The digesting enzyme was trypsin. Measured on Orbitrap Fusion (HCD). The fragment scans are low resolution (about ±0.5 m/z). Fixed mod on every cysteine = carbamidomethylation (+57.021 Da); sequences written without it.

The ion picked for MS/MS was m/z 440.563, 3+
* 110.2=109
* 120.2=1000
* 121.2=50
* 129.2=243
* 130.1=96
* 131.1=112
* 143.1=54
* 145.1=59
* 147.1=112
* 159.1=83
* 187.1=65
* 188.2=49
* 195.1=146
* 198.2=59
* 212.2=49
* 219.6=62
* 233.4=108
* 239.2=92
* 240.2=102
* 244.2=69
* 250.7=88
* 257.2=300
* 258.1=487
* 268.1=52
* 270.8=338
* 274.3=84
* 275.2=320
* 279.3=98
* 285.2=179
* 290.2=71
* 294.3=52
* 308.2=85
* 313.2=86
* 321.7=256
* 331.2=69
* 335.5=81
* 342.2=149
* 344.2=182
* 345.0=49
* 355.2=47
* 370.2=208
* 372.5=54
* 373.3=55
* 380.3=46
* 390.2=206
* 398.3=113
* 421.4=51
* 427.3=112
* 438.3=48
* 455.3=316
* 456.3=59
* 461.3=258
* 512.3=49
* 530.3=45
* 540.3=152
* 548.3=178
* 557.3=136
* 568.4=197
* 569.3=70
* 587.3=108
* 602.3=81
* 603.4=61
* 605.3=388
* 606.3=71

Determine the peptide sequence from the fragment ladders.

With a charge of 3+, the precursor at m/z 440.563 amounts to 1318.667 Da as a neutral molecule.

Starting from water plus a proton (19.018), the y series reads from the C-terminus:
y1 147.1: +128.1 = K/Q
y2 275.2: +128.1 = K/Q
y3 390.2: +115.0 = D
y4 461.3: +71.1 = A
y5 548.3: +87.0 = S
y6 605.3: +57.0 = G
What remains between the final y ion and the whole peptide (MH+)? 714.4 = an unassigned stretch

b ladder (N-terminus first), start = proton (1.007):
b? 398.3: +397.3 = an unassigned stretch
b? 455.3: +57.0 = G
b? 568.4: +113.1 = L/I

Between the cleavages of b 568.4 and y 605.3, by the precursor mass: 147.0 = F

The steps fix [gap 397.3]GLFGSAD(K/Q)(K/Q), where a mass stands for residues that they leave open. L is written for L/I.

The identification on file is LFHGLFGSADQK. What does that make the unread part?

LFH accounts for the 397.3 gap (calc. 397.211).
Whole peptide: calculated 1318.667 Da, measured 1318.667.

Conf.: firm, 99%
Peak assignments:
147.1  y1 +K
275.2  y2 +Q
390.2  y3 +D
461.3  y4 +A
548.3  y5 +S
605.3  y6 +G
398.3  b3 +LFH
455.3  b4 +G
568.4  b5 +L
129.2  y1-H2O
257.2  y2-H2O
258.1  y2-NH3
380.3  b3-H2O
370.2  a3
427.3  a4
540.3  a5
587.3  b11++ or y6-H2O
110.2  Imm-H
120.2  Imm-F
456.3  b4 isotope
569.3  b5 isotope
606.3  y6 isotope